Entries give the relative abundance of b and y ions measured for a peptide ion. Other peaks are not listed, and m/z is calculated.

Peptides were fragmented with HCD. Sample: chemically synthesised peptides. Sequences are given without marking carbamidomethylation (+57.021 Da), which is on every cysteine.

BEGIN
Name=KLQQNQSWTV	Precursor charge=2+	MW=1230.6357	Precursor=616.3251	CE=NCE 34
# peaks
> (118.0863, 18) = y1
> (219.1339, 100) = y2
> (242.1863, 7) = b2
> (306.6768, 5) = b5²⁺
> (370.2449, 13) = b3
> (370.7061, 6) = b6²⁺
> (405.2133, 12) = y3
> (414.2221, 9) = b7²⁺
> (498.3035, 3) = b4
> (557.7856, 3) = b9²⁺
> (612.3464, 9) = b5
> (740.4050, 20) = b6
> (827.4370, 39) = b7
> (1013.5163, 17) = b8
> (1114.5640, 2) = b9
END

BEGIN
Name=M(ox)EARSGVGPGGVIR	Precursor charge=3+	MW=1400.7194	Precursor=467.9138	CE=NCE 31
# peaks
> (175.1190, 13) = y1
> (277.0853, 3) = b2
> (288.2030, 7) = y2
> (299.6872, 87) = y6²⁺
> (324.6421, 7) = b6²⁺
> (328.1979, 20) = y7²⁺
> (374.1763, 2) = b7²⁺
> (387.2714, 5) = y3
> (402.6871, 4) = b8²⁺
> (444.2929, 21) = y4
> (501.3144, 100) = y5
> (527.8094, 8) = y11²⁺
> (563.3280, 40) = y12²⁺
> (598.3671, 40) = y6
> (627.8493, 22) = y13²⁺
> (648.2770, 20) = b6
> (655.3886, 37) = y7
> (747.3454, 18) = b7
> (804.3669, 23) = b8
> (898.5105, 2) = y10
END

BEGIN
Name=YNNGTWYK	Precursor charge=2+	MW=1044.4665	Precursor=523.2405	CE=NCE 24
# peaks
> (147.1128, 23) = y1
> (278.1135, 56) = b2
> (310.1761, 20) = y2
> (384.6874, 1) = y6²⁺
> (392.1565, 6) = b3
> (441.7089, 3) = y7²⁺
> (496.2554, 11) = y3
> (597.3031, 8) = y4
> (654.3246, 31) = y5
> (736.3049, 1) = b6
> (768.3675, 100) = y6
> (882.4105, 49) = y7
END

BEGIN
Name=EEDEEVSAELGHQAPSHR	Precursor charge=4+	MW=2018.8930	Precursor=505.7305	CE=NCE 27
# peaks
> (175.1190, 3) = y1
> (248.6350, 4) = y4²⁺
> (259.0925, 7) = b2
> (334.8458, 2) = y9³⁺
> (374.1194, 15) = b3
> (377.8600, 2) = y10³⁺
> (399.2099, 2) = y3
> (401.5390, 6) = y11³⁺
> (416.7123, 7) = y7²⁺
> (430.5497, 19) = y12³⁺
> (445.2230, 24) = y8²⁺
> (463.5725, 9) = y13³⁺
> (496.2627, 18) = y4
> (501.7650, 34) = y9²⁺
> (503.1620, 4) = b4
> (506.5867, 1) = y14³⁺
> (566.2863, 46) = y10²⁺
> (567.2997, 14) = y5
> (601.8049, 50) = y11²⁺
> (632.2046, 18) = b5
> (645.3209, 100) = y12²⁺
> (694.8551, 11) = y13²⁺
> (695.3583, 15) = y6
> (731.2730, 4) = b6
> (759.3764, 6) = y14²⁺
> (889.4387, 2) = y8
END

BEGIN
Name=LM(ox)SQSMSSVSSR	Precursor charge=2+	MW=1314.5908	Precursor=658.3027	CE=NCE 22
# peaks
> (175.1190, 2) = y1
> (261.1267, 53) = b2
> (262.1510, 3) = y2
> (348.1588, 10) = b3
> (349.1830, 22) = y3
> (448.2514, 7) = y4
> (476.2173, 12) = b4
> (528.2429, 6) = y10²⁺
> (535.2834, 10) = y5
> (563.2494, 4) = b5
> (601.7606, 17) = y11²⁺
> (622.3155, 23) = y6
> (694.2899, 6) = b6
> (753.3560, 15) = y7
> (781.3219, 2) = b7
> (840.3880, 30) = y8
> (967.4223, 5) = b9
> (968.4466, 15) = y9
> (1055.4786, 100) = y10
END

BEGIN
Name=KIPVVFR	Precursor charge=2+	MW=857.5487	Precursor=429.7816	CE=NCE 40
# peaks
> (175.1190, 23) = y1
> (242.1863, 4) = b2
> (309.1921, 6) = y5²⁺
> (322.1874, 7) = y2
> (421.2558, 30) = y3
> (520.3242, 25) = y4
> (617.3770, 100) = y5
> (730.4610, 5) = y6
END

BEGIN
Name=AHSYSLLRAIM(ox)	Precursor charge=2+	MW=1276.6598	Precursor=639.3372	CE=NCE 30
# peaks
> (166.0532, 5) = y1
> (209.1033, 100) = b2
> (279.1373, 3) = y2
> (296.1353, 24) = b3
> (350.1744, 2) = y3
> (459.1987, 3) = b4
> (500.2722, 6) = b9²⁺
> (506.2755, 6) = y4
> (556.8142, 6) = b10²⁺
> (603.8186, 19) = y10²⁺
> (619.3596, 6) = y5
> (732.4437, 8) = y6
> (819.4757, 14) = y7
> (928.4999, 4) = b8
> (982.5390, 21) = y8
> (999.5370, 3) = b9
> (1069.5710, 64) = y9
> (1112.6211, 3) = b10
END

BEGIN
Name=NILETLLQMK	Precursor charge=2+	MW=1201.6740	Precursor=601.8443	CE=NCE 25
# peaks
> (147.1128, 2) = y1
> (228.1343, 50) = b2
> (278.1533, 4) = y2
> (341.2183, 16) = b3
> (406.2119, 6) = y3
> (470.2609, 4) = b4
> (488.2808, 4) = y8²⁺
> (519.2960, 9) = y4
> (544.8228, 1) = y9²⁺
> (571.3086, 2) = b5
> (632.3800, 7) = y5
> (684.3926, 2) = b6
> (733.4277, 20) = y6
> (797.4767, 2) = b7
> (862.4703, 40) = y7
> (975.5543, 100) = y8
END

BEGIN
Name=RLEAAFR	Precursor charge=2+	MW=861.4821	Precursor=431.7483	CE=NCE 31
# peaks
> (175.1190, 100) = y1
> (270.1924, 5) = b2
> (322.1874, 5) = y2
> (393.2245, 8) = y3
> (399.2350, 22) = b3
> (464.2616, 42) = y4
> (470.2722, 25) = b4
> (541.3093, 86) = b5
> (593.3042, 44) = y5
> (688.3777, 45) = b6
> (706.3882, 69) = y6
END

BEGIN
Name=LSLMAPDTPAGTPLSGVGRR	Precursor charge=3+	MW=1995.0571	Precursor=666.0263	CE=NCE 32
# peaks
> (175.1190, 3) = y1
> (201.1234, 8) = b2
> (314.2074, 6) = b3
> (445.2479, 2) = b4
> (516.2850, 2) = b5
> (584.3333, 14) = y12²⁺
> (613.3378, 4) = b6
> (634.8571, 59) = y13²⁺
> (692.3706, 7) = y14²⁺
> (740.8970, 100) = y15²⁺
> (776.4155, 41) = y16²⁺
> (841.5002, 2) = y8
> (841.9358, 27) = y17²⁺
> (898.4778, 6) = y18²⁺
> (941.9938, 7) = y19²⁺
END

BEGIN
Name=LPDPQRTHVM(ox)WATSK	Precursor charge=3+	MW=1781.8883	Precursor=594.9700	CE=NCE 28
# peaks
> (147.1128, 24) = y1
> (211.1441, 10) = b2
> (234.1448, 10) = y2
> (326.1711, 19) = b3
> (551.2824, 10) = b5
> (592.3090, 10) = y5
> (724.8588, 10) = b12²⁺
> (729.3695, 100) = y12²⁺
> (775.3826, 5) = b13²⁺
> (786.8830, 38) = y13²⁺
> (835.4094, 57) = y14²⁺
> (838.4128, 5) = y7
END

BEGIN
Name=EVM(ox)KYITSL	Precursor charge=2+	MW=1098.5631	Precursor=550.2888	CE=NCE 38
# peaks
> (132.1019, 83) = y1
> (219.1339, 100) = y2
> (229.1183, 10) = b2
> (320.1816, 7) = y3
> (376.1537, 10) = b3
> (504.2487, 4) = b4
> (667.3120, 13) = b5
> (724.4240, 5) = y6
> (780.3961, 3) = b6
> (871.4594, 3) = y7
END